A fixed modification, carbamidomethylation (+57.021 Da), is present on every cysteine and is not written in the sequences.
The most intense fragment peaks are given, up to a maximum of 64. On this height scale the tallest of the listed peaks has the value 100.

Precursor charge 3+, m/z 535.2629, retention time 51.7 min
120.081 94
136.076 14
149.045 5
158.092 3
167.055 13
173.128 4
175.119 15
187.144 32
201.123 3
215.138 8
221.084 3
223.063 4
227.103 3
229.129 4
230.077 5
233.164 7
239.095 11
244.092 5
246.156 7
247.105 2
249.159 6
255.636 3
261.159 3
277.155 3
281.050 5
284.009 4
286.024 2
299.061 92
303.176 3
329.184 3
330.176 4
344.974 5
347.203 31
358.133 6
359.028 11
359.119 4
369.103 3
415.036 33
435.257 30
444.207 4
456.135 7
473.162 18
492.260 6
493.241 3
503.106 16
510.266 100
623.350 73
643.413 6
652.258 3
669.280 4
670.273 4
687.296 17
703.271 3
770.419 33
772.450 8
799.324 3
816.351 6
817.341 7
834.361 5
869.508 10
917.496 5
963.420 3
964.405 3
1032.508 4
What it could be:
1) TINDQDFFLYTAR (0.99)
Modifications: none
Chemical formula: C73H106N18O23
Explained intensity: 65%
Backbone bonds with an ion: 11 of 12
Protein: Mitogen-activated protein kinase kinase kinase 4 (MAP3K4, Q9Y6R4)
Protein positions: 276-288
Order not fixed by the main ion series: T1-I2
What each peak is: immonium F (120.081) | immonium Y (136.076) | y1-NH3 (158.092) | y1 (175.119) | a2 (187.144) | b2 (215.138) | y2-NH3 (229.129) | internal-ND (230.077) | internal-FL-CO (233.164) | internal-DQ (244.092) | y2 (246.156) | internal-LY-CO (249.159) | y4 2+ (255.636) | internal-FL (261.159) | internal-LY (277.155) | y5-H2O 2+ (303.176) | b3 (329.184) | y3-NH3 (330.176) | y3 (347.203) | internal-NDQ (358.133) | internal-DQD (359.119) | b4 (444.207) | internal-NDQD (473.162) | y4-H2O (492.260) | y4-NH3 (493.241) | y4 (510.266) | y5 (623.350) | b6-H2O (669.280) | b6-NH3 (670.273) | b6 (687.296) | y6 (770.419) | b7-H2O (816.351) | b7-NH3 (817.341) | b7 (834.361) | b8-H2O (963.420) | b8-NH3 (964.405) | y8 (1032.508)

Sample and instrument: The analysed material came from Homo sapiens. Digestion protease: trypsin. Fragmentation mode: HCD.